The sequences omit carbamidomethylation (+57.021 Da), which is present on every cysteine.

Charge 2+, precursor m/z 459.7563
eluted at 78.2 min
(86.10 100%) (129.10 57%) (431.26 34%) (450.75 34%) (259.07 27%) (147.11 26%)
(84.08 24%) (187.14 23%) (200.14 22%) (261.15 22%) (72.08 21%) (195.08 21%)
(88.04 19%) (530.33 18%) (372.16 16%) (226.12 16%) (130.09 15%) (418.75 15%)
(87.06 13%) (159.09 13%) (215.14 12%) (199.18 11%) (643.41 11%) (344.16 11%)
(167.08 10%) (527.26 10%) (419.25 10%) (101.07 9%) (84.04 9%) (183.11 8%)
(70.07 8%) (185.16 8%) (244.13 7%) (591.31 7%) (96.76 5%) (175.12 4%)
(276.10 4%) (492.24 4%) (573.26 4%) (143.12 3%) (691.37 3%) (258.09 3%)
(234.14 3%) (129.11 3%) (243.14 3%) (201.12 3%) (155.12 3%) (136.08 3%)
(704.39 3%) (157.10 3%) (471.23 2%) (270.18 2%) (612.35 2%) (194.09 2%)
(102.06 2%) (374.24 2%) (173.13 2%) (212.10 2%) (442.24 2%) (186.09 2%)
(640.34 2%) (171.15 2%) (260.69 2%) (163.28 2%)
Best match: QM[Oxidation]IVGINK - confident, 99%
Modifications: oxidation on M2 | Molecular formula: C39H71N11O12S | Calculated mass: 917.5004 Da | Backbone bonds with an ion: 6 of 7 | Measured neutral mass: 917.498 Da
Labelled peaks: [(147.11, "y1"), (261.15, "y2"), (374.24, "y3"), (431.26, "y4"), (530.33, "y5"), (643.41, "y6"), (276.10, "b2"), (129.10, "y1-H2O"), (130.09, "y1-NH3"), (243.14, "y2-H2O"), (244.13, "y2-NH3"), (212.10, "b2-CH4SO"), (258.09, "b2-H2O"), (259.07, "b2-NH3"), (372.16, "b3-NH3"), (471.23, "b4-NH3"), (527.26, "b5-H2O"), (640.34, "b6-H2O"), (101.07, "a1"), (450.75, "precursor-H2O++"), (157.10, "int. VG"), (270.18, "int. IVG"), (72.08, "imm V"), (84.04, "imm Q-NH3"), (84.08, "imm K-NH3"), (86.10, "imm L/I"), (87.06, "imm N")]

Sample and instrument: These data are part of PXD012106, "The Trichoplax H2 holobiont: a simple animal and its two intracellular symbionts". The biological material was derived from Trichoplax sp. H2. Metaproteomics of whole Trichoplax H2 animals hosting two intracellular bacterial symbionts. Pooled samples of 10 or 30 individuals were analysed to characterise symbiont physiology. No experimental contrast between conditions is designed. The digestion used trypsin. Fragmentation: HCD; instrument: Q Exactive.